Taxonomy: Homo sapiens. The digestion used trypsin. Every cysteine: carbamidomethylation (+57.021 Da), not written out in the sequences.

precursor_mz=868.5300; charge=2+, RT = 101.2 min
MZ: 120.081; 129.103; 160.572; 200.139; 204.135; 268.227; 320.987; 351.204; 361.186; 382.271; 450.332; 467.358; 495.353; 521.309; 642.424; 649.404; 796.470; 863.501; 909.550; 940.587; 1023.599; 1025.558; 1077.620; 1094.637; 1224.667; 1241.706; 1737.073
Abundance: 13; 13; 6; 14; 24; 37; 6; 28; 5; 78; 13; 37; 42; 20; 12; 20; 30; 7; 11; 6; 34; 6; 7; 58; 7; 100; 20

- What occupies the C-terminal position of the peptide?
  K = lysine.

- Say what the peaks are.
    204.135 y2 +GK
  351.204 y3 +F
  521.309 y5 +GL
  649.404 y6 +K
  796.470 y7 +F
  909.550 y8 +L
  1023.599 y9 +N
  1094.637 y10 +A
  1241.706 y11 +F
  268.227 b1 +[+210.1984]-G
  382.271 b2 +N
  495.353 b3 +I
  642.424 b4 +F
  940.587 b7 +ANL
  129.103 y1-H2O
  1077.620 y10-NH3
  467.358 a3
  120.081 imm. F

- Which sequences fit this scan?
  [+210.1984]-GNIFANLFKGLFGK
Estimated probability: 90%

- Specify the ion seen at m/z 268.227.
  m/z 268.227 represents b1, namely the first residue (G), charge 1+.

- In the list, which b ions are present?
  b1, b2, b3, b4 and b7.